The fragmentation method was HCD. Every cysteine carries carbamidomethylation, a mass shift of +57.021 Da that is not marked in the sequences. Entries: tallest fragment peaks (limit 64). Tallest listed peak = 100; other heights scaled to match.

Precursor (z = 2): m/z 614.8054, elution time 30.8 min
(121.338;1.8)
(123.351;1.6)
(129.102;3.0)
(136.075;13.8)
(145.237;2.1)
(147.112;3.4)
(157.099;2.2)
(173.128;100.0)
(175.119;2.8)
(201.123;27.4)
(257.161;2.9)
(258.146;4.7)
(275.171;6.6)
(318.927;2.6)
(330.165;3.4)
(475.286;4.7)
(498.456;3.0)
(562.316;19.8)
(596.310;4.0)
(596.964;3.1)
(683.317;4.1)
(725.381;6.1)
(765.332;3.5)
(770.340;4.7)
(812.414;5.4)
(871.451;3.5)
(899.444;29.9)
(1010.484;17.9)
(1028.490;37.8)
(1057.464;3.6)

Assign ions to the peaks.
129.102: y1-H2O, 136.075: imm. Y, 147.112: y1, 173.128: a2, 201.123: b2, 257.161: y2-H2O, 258.146: y2-NH3, 275.171: y2, 330.165: b3, 475.286: y4, 562.316: y5, 725.381: y6, 812.414: y7, 899.444: y8, 1010.484: y9-H2O, 1028.490: y9

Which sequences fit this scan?
SIESSYSSIQK - 99%

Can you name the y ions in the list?
y1, y2, y4, y5, y6, y7, y8 and y9.

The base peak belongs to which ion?
You are looking at a2 at m/z 173.128, which corresponds to the first 2 residues (SI), charge 1+, minus CO.